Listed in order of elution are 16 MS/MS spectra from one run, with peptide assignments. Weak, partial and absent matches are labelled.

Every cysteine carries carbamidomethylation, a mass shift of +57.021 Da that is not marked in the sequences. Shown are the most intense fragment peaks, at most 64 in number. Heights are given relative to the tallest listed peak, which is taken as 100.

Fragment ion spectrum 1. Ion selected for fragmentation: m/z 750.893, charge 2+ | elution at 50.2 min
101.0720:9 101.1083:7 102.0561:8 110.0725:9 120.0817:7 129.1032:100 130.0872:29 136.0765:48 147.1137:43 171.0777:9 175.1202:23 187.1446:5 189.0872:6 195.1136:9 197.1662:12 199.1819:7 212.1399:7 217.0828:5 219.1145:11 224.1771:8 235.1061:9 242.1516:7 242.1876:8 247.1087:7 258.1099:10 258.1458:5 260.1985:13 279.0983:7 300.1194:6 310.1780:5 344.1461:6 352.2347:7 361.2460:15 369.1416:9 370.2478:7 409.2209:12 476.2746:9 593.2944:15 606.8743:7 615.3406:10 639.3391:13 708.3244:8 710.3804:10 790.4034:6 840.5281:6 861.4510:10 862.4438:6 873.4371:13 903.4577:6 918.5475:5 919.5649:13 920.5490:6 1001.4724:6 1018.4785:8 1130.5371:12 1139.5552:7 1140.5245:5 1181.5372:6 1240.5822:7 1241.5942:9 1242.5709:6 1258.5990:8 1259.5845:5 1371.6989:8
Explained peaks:
y1	147.11
y2	260.20
y3	361.25
y4	476.27
y5	639.34
y6	710.38
y7	873.44
y9	1130.54
y10	1258.60
y11	1371.70
b2	242.19
b3	370.25
b6	790.40
b7	861.45
b9	1139.56
b10	1240.58
y1-H2O	129.10
y1-NH3	130.09
y10-NH3	1241.59
b2-H2O	224.18
b3-H2O	352.23
a1	101.11
immonium Q	101.07
immonium E	102.06
immonium Y	136.08
Peptide matches:
  KLQEQYAYDTLK picked at isotope +1, probability 99%
Chemical formula: C68H106N16O22 | Cleavages seen: 10 of 11 | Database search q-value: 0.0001

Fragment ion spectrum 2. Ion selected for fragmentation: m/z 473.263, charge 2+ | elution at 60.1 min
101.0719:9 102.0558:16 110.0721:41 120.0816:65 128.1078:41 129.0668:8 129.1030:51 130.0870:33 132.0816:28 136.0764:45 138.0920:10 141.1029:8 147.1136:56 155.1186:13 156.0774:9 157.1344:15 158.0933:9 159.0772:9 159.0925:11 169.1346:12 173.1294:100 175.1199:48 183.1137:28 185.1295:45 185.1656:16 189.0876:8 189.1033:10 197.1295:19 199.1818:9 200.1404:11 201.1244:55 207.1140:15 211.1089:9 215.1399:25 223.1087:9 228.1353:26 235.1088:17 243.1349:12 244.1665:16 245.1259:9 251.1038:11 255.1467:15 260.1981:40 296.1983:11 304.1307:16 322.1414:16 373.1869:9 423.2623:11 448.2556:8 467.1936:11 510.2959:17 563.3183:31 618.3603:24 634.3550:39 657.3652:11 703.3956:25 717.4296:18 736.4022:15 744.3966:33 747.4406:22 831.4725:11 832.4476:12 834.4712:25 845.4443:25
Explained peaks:
y1	147.11
y2	260.20
y3	423.26
y4	510.30
y5	657.37
y6	744.40
y7	845.44
b2	201.12
y1-H2O	129.10
y1-NH3	130.09
b2-H2O	183.11
a2	173.13
SFS-H2O internal	304.13
SFS internal	322.14
immonium F	120.08
immonium Y	136.08
Peptide matches:
  VTSFSYLK picked at isotope +1, probability 99%
Chemical formula: C45H69N9O13 | Cleavages seen: 7 of 7 | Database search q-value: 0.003

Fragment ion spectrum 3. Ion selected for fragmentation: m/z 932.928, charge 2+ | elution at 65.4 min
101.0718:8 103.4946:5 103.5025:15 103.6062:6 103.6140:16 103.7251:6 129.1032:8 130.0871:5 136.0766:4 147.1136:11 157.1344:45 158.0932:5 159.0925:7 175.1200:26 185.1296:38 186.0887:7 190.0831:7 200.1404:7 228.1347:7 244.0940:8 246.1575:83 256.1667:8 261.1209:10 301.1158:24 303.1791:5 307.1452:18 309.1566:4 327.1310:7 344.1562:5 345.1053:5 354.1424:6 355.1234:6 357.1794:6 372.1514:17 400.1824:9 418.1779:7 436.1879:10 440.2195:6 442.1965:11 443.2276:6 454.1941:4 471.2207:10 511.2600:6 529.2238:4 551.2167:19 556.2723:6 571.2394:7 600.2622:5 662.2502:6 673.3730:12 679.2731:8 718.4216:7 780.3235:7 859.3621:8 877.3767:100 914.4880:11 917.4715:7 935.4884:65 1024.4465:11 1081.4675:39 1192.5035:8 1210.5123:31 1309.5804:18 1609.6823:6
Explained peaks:
y1	147.11
y2	307.15
y3	436.19
y4	551.22
y5	679.27
y6	780.32
y7	877.38
y8	1024.45
y9	1081.47
y10	1210.51
y11	1309.58
y14	1609.68
b2	185.13
b3	256.17
b6	556.27
y1-H2O	129.10
y1-NH3	130.09
y3-H2O	418.18
y5-NH3	662.25
y7-H2O	859.36
y10-H2O	1192.50
a2	157.13
GQ-CO internal	158.09
GQ internal	186.09
QV-CO internal	200.14
QV internal	228.13
QD internal	244.09
N[Deamidated]GQ internal	301.12
QVE internal	357.18
AN[Deamidated]GQ internal	372.15
N[Deamidated]GQV internal	400.18
PTQD internal	442.20
PTQDE internal	571.24
immonium Q	101.07
Peptide matches:
  AIAN[Deamidated]GQVEGFPTQDECK, probability 95%
Chemical formula: C78H121N21O30S | Cleavages seen: 13 of 16 | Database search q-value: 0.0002

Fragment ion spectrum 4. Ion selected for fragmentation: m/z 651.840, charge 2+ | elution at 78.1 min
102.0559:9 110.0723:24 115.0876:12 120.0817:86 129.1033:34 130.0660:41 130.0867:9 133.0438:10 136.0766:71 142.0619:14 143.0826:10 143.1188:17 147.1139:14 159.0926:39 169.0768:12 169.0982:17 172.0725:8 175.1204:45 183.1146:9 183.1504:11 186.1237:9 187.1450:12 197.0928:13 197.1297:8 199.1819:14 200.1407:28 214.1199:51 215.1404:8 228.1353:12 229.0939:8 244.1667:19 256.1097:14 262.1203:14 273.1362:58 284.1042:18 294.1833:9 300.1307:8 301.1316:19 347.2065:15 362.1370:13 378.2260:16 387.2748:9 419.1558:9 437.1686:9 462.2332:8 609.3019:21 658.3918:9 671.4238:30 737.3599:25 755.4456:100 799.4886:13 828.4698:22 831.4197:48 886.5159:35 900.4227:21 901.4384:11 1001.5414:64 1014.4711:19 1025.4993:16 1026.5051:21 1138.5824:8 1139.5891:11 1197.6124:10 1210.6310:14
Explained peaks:
y1	175.12
y3	387.27
y6	671.42
y7	799.49
y8	886.52
y9	1001.54
b2	301.13
b2-NH3	284.10
a2	273.14
QGN internal	300.13
immonium W	159.09
Peptide matches:
  NWDSQGNLLVR picked at isotope +1, probability 99%
Chemical formula: C56H88N18O18 | Cleavages seen: 6 of 10 | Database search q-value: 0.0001

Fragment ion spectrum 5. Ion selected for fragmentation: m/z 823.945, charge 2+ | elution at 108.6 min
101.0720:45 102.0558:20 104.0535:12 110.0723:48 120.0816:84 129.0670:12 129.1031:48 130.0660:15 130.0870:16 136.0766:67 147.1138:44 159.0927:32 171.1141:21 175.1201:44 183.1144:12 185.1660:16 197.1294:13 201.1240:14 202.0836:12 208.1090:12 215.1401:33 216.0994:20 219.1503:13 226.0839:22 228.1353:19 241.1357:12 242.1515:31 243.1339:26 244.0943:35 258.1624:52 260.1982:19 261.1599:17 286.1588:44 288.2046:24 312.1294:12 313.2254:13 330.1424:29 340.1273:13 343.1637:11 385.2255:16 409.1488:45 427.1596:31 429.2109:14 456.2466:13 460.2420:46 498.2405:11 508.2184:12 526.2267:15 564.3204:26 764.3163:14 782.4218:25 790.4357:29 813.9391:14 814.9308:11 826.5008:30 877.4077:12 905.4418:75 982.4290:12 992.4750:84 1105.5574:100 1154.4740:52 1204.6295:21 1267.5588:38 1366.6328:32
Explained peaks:
y1	147.11
y2	260.20
b4	498.24
y1-H2O	129.10
y1-NH3	130.09
a2	219.15
precursor-NH3++	814.93
immonium Q	101.07
immonium H	110.07
immonium F	120.08
Peptide matches:
  FVNHQFGDLQSLLK picked at isotope +1, probability 50%
  GDAVVLMGKNTMVRR, probability 10%

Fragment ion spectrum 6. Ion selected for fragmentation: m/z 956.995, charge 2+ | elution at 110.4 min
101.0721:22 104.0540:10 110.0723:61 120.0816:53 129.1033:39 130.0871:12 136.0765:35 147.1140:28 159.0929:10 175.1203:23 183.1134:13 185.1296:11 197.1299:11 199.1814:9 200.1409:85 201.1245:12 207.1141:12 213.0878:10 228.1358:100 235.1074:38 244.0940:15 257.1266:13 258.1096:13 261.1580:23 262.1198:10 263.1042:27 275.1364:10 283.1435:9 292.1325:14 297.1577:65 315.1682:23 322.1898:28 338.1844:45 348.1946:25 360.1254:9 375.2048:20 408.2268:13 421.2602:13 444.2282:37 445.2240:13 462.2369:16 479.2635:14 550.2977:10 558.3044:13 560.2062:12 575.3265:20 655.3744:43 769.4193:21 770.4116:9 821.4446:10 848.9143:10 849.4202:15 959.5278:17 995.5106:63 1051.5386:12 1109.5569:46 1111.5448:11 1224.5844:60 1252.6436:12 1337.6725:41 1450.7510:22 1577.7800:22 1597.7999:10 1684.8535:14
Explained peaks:
y1	175.12
y2	322.19
y3	421.26
y5	655.37
y6	769.42
y8	995.51
y9	1109.56
y10	1224.58
y11	1337.67
y12	1450.75
y14	1684.85
b2	228.14
b3	315.17
b4	462.24
b5	575.33
b3-H2O	297.16
b4-H2O	444.23
b5-NH3	558.30
a2	200.14
IS-H2O internal	183.11
IS internal	201.12
SF-CO internal	207.11
SF internal	235.11
EN internal	244.09
ISF internal	348.19
immonium H	110.07
immonium F	120.08
Peptide matches:
  NISFLIDNPENPHVFR picked at isotope +1, probability 99%
Chemical formula: C87H130N24O25 | Cleavages seen: 12 of 15 | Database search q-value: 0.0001

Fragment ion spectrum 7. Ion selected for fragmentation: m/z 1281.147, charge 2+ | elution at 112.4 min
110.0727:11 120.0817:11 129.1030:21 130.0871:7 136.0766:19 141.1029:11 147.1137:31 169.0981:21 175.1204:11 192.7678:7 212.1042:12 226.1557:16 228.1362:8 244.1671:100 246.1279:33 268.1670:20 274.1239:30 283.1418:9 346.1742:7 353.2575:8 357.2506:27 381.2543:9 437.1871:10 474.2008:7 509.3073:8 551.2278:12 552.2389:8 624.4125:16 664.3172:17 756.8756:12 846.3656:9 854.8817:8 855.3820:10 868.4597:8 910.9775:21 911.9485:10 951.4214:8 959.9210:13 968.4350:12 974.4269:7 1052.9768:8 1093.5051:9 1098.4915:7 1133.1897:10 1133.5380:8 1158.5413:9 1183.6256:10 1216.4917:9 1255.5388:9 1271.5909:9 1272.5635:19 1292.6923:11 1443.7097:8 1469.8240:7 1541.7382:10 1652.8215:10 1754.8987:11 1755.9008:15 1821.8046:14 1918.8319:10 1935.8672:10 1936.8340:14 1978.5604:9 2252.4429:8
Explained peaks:
y1	147.11
y2	244.17
y3	357.25
y6	624.41
b2	274.12
b3	437.19
b4	551.23
b5	664.32
b15++	854.88
b16	1821.80
b17	1935.87
b17++	968.44
b21++	1158.54
y1-H2O	129.10
y1-NH3	130.09
y2-H2O	226.16
y17-H2O++	910.98
b15-NH3++	846.37
b17-NH3	1918.83
b17-NH3++	959.92
b20-NH3++	1093.51
a2	246.13
PA-CO internal	141.10
PA internal	169.10
NP internal	212.10
NL internal	228.14
PAV internal	268.17
NPA internal	283.14
PAVI internal	381.25
immonium H	110.07
immonium F	120.08
immonium Y	136.08
b15++ isotope	855.38
Peptide matches:
  CLYNLGDATSHNFTNINPAVIPK picked at isotope +2, probability 90%
Chemical formula: C113H175N31O35S | Cleavages seen: 10 of 22 | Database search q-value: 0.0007

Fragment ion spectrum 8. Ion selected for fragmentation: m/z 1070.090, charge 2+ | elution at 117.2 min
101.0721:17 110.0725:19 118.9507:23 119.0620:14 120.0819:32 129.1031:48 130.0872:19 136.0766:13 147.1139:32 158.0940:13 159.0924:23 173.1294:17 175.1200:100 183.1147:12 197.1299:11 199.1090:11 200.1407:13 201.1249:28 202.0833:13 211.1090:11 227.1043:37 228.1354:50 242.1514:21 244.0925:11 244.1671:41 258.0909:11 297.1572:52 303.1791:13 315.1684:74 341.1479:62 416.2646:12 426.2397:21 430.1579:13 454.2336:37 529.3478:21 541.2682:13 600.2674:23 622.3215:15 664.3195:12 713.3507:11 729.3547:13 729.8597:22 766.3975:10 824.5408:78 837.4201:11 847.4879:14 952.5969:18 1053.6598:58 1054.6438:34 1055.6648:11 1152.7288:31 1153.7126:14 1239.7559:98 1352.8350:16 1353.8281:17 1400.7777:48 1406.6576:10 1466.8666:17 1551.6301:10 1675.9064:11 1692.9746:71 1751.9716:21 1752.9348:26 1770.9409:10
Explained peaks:
y1	175.12
y2	303.18
y3	416.26
y4	529.35
y7	824.54
y8	952.60
y11	1239.76
y12	1352.84
y13	1466.87
y15	1692.97
b2	228.14
b3	315.17
y1-NH3	158.09
b2-NH3	211.11
b3-H2O	297.16
a2	200.14
IS-CO internal	173.13
IS-H2O internal	183.11
PV internal	197.13
PE-CO internal	199.11
IS internal	201.12
NS internal	202.08
PE internal	227.10
LQ internal	242.15
EN internal	244.09
PEN internal	341.15
VTQP internal	426.24
PENI internal	454.23
PENIS internal	541.27
immonium Q	101.07
y12 isotope	1353.83
Peptide matches:
  INSMPENISVTQPVVLLQR picked at isotope +1, probability 99%
Chemical formula: C93H160N26O29S | Cleavages seen: 12 of 18 | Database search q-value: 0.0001

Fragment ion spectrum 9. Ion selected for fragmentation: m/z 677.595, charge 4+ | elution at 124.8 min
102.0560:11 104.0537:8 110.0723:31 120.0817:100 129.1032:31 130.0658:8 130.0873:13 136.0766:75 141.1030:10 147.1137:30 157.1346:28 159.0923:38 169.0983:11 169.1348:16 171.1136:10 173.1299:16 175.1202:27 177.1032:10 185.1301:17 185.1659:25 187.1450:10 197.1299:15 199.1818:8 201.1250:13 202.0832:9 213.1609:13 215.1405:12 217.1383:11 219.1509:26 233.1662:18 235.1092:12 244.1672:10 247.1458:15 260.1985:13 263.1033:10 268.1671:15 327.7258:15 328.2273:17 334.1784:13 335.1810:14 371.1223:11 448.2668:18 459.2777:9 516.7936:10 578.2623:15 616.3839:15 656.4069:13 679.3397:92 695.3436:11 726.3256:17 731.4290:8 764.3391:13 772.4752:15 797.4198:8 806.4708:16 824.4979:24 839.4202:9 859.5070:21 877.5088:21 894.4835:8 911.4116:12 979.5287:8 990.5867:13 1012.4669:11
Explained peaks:
y1	175.12
y5	616.38
y7	772.48
y8	859.51
b2	213.16
y17-NH3++	894.48
a2	185.17
TIL internal	328.23
immonium H	110.07
immonium F	120.08
immonium Y	136.08
Peptide matches:
  VLNCDYHNLAFVDNATSGVNTILR picked at isotope +1, probability 55%

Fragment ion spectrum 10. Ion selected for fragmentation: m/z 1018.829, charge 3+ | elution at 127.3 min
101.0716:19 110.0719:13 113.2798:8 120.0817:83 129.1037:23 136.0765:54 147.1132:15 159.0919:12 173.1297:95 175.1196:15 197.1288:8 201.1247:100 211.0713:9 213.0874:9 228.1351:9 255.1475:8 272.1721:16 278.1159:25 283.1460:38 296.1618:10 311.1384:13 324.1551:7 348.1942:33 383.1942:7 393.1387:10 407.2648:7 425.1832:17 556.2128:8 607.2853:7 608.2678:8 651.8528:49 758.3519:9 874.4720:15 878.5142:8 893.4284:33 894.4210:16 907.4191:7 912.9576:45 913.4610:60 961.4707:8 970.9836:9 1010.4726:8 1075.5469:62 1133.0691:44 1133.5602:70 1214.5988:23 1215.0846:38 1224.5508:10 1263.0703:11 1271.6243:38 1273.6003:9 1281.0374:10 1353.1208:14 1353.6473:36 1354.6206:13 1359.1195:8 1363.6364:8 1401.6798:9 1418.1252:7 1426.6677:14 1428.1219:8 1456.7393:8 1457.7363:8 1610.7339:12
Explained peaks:
y1	175.12
y2	272.17
y7	874.47
y11++	651.85
y15++	912.96
y18++	1075.55
y19++	1133.07
y20++	1214.60
y21++	1271.62
y22++	1353.12
y23++	1426.67
b2	201.12
b3	348.19
y2-NH3	255.15
y5-NH3++	324.16
y16-H2O++	961.47
y17-NH3++	1010.47
y21-NH3++	1263.07
b5-H2O	607.29
b5-NH3	608.27
a2	173.13
PD internal	213.09
YN internal	278.12
FY-CO internal	283.15
FY internal	311.14
FYN internal	425.18
immonium Q	101.07
immonium F	120.08
immonium Y	136.08
y15++ isotope	913.46
Peptide matches:
  TVFYNYDLPDYMIDSQGRPITQYPR picked at isotope +2, probability 90%
Chemical formula: C139H202N34O42S | Cleavages seen: 11 of 24 | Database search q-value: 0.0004

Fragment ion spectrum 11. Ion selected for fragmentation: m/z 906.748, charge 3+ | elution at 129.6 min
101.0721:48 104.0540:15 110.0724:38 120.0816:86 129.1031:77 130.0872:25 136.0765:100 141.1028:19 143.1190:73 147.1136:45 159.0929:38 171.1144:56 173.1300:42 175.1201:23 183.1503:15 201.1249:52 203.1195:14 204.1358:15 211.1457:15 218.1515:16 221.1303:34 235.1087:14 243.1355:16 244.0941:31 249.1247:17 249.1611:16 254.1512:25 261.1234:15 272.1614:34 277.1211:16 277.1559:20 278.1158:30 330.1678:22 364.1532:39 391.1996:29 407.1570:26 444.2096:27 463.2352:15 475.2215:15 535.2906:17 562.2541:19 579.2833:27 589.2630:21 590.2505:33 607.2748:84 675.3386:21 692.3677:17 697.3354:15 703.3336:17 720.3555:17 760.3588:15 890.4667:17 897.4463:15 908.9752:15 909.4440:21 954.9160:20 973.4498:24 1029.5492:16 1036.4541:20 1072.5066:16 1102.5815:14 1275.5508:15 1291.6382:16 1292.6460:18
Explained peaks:
y1	147.11
y2	218.15
y4	463.24
y6	697.34
y8	973.45
y9	1072.51
y18++	954.92
y19++	1036.45
b2	171.11
b3	272.16
y1-H2O	129.10
y1-NH3	130.09
y2-NH3	201.12
b3-H2O	254.15
a2	143.12
TFD internal	364.15
immonium Q	101.07
immonium M	104.05
immonium F	120.08
immonium Y	136.08
Peptide matches:
  AVTFDLYGDGASNQGQVFEAYNMAK, carrying a sodium ion in place of a proton (+21.982 Da) at an undetermined site, probability 40%

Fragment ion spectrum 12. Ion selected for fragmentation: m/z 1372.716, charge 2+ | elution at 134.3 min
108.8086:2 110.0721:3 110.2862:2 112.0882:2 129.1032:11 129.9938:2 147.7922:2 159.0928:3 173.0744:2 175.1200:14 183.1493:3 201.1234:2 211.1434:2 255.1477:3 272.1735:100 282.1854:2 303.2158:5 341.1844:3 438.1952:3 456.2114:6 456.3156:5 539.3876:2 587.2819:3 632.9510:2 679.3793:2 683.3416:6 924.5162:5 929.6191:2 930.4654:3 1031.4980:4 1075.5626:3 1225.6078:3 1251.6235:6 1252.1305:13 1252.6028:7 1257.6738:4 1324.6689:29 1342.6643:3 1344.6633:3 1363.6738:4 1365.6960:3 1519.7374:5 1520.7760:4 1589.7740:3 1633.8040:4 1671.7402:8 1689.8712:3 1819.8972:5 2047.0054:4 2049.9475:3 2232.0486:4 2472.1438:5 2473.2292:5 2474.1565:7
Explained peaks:
y1	175.12
y2	272.17
y8	930.47
y9	1031.50
y11	1257.67
y14	1633.80
y15	1819.90
y17	2047.01
y21++	1251.62
b8	924.52
y2-NH3	255.15
b6-H2O	679.38
precursor-NH3++	1363.67
IP-CO internal	183.15
IP internal	211.14
PDK internal	341.18
PDKD internal	456.21
immonium R-NH3	112.09
immonium W	159.09
y21++ isotope	1252.13
Peptide matches:
  KIPDKDNIWNFDLITNLQSTDPR picked at isotope +1, probability 90%
Chemical formula: C122H191N33O39 | Cleavages seen: 9 of 22 | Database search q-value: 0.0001

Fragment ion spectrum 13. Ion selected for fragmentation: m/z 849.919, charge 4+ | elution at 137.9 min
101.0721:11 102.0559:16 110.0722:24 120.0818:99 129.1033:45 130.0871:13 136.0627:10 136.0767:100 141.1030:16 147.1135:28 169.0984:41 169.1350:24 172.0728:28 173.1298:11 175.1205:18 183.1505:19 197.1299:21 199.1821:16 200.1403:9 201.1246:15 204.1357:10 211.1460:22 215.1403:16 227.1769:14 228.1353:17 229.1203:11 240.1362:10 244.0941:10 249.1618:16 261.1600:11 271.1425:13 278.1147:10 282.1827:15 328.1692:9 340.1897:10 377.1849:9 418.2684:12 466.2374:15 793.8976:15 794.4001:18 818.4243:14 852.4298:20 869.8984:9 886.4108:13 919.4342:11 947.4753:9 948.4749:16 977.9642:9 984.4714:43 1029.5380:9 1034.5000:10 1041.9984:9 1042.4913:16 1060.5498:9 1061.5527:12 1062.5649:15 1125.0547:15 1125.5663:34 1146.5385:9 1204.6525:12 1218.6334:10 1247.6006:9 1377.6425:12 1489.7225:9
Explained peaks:
y1	147.11
y8	1034.50
y14++	886.41
y16++	984.47
y19++	1125.05
b2	172.07
b3	271.14
b10	1146.54
y1-H2O	129.10
y1-NH3	130.09
PAL internal	282.18
PVM internal	328.17
immonium Q	101.07
immonium E	102.06
immonium F	120.08
immonium Y	136.08
y19++ isotope	1125.57
Peptide matches:
  GNVTYTLSFYPALPVMSLQDYKDEEEEKK picked at isotope +2, probability 90%
Chemical formula: C153H232N34O51S | Cleavages seen: 7 of 28 | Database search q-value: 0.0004

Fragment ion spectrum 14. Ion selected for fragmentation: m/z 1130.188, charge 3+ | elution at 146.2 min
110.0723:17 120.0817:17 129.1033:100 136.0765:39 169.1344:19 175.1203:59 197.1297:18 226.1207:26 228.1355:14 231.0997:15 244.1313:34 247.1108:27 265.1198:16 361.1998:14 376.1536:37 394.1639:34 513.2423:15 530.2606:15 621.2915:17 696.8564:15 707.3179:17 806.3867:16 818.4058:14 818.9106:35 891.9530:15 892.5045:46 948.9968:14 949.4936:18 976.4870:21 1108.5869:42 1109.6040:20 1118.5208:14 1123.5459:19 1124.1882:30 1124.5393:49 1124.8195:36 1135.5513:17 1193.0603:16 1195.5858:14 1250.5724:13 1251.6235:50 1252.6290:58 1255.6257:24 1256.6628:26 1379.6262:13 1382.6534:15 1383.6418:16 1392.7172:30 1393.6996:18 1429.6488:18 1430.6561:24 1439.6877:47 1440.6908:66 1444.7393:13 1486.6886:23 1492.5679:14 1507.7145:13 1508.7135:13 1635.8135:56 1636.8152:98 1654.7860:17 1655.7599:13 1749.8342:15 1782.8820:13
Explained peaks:
y1	175.12
y2	361.20
y7	892.50
y9	1108.59
y10	1255.63
y11	1392.72
y11++	696.86
y12	1507.71
y13	1654.79
y14	1782.88
y14++	891.95
y23++	1429.65
y24++	1486.69
b5	530.26
b13	1492.57
y13-H2O	1636.82
y13-H2O++	818.91
precursor-NH3+++	1124.19
immonium H	110.07
immonium F	120.08
immonium Y	136.08
y12 isotope	1508.71
Peptide matches:
  ATDKNTEEDDEEDIKFDHFTDALAYLWR picked at isotope +1, probability 90%
Chemical formula: C149H215N37O54 | Cleavages seen: 12 of 27 | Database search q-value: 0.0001

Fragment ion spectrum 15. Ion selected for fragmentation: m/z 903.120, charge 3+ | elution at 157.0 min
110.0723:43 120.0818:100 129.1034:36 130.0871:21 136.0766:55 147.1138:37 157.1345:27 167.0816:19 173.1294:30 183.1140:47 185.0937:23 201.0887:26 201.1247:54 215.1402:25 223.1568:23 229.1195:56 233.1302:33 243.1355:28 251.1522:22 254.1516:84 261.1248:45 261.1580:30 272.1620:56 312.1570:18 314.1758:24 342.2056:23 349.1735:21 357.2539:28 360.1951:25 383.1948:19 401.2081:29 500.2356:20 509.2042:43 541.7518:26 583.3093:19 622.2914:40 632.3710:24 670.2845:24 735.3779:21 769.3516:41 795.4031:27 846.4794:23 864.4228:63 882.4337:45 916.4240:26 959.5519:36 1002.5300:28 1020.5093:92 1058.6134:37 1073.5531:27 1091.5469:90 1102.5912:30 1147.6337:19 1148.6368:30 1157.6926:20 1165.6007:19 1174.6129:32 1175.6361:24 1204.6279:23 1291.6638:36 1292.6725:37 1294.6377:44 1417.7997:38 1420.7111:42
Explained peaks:
y1	147.11
y8	1002.53
y9	1073.55
y10	1174.61
b7	670.28
b8	769.35
b9	916.42
y1-H2O	129.10
y1-NH3	130.09
b10-H2O++	500.24
DITA internal	401.21
immonium H	110.07
immonium F	120.08
immonium Y	136.08
Peptide matches:
  SATHSADVFTTVSDITAYEAEHLLK picked at isotope +1, probability 90%
Chemical formula: C119H184N30O42 | Cleavages seen: 7 of 24 | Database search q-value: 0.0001

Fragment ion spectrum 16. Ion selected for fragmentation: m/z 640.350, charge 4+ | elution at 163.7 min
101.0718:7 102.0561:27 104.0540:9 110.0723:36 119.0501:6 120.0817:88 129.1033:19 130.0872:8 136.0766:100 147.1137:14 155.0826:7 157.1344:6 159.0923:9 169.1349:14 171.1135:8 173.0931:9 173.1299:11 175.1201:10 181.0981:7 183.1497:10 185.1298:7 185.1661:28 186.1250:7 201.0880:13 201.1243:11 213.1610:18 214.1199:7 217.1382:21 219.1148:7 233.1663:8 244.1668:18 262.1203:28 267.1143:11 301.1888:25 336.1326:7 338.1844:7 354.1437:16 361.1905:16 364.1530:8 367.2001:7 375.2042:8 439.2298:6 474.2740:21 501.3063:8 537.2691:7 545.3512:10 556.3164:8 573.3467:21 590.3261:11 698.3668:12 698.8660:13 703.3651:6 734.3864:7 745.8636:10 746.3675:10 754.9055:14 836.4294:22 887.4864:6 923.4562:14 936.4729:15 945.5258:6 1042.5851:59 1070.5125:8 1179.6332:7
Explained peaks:
y1	147.11
y2	244.17
y3	301.19
y5	501.31
y9	945.53
y10	1042.59
y11	1179.63
y11++	590.33
y13++	698.37
y14++	754.91
y17++	936.47
b2	213.16
b4	474.27
b5	573.35
y1-H2O	129.10
y1-NH3	130.09
b5-NH3	556.32
a2	185.17
a5	545.35
GP internal	155.08
IA-CO internal	157.13
IG internal	171.11
AE-CO internal	173.09
LS-CO internal	173.13
IA internal	185.13
NV-CO internal	186.13
AE internal	201.09
LS internal	201.12
NV internal	214.12
FN internal	262.12
SEH-H2O internal	336.13
SEH internal	354.14
FNV internal	361.19
AEY internal	364.15
LFN internal	375.20
immonium E	102.06
immonium H	110.07
immonium F	120.08
immonium Y	136.08
y13++ isotope	698.87
Peptide matches:
  VLFNVIAEYLSEHPTTLESIGPK picked at isotope +1, probability 99%
Chemical formula: C118H185N27O36 | Cleavages seen: 13 of 22 | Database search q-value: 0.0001

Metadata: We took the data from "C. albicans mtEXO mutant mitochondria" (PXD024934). organism=Candida albicans. The digesting enzyme was trypsin. The mass spectrometer used was LTQ Orbitrap Elite, with HCD as the fragmentation method.